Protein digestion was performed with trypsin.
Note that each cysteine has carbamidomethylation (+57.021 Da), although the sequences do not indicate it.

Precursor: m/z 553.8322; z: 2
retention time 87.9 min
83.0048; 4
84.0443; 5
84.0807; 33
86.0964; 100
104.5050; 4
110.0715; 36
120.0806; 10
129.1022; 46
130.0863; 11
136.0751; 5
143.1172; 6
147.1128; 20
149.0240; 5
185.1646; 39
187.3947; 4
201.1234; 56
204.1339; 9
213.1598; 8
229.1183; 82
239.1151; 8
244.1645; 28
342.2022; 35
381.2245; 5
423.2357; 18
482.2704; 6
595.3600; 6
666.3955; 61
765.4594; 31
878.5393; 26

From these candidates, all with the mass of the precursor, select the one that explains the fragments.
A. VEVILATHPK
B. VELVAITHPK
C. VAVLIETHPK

B, peptide VELVAITHPK. The b and y ions that match come to 7 for A, 10 for B and 4 for C.

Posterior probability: 0.99
Annotated peaks:
ion	m/z
y1	147.11
y2	244.16
y3	381.22
y4	482.27
y5	595.36
y6	666.40
y7	765.46
y8	878.54
b2	229.12
b3	342.20
y1-H2O	129.10
y1-NH3	130.09
a2	201.12
int. LV-CO	185.16
int. LV	213.16
int. TH	239.12
int. AITH	423.24
immonium E-H2O	84.04
immonium K-NH3	84.08
immonium L/I	86.10
immonium H	110.07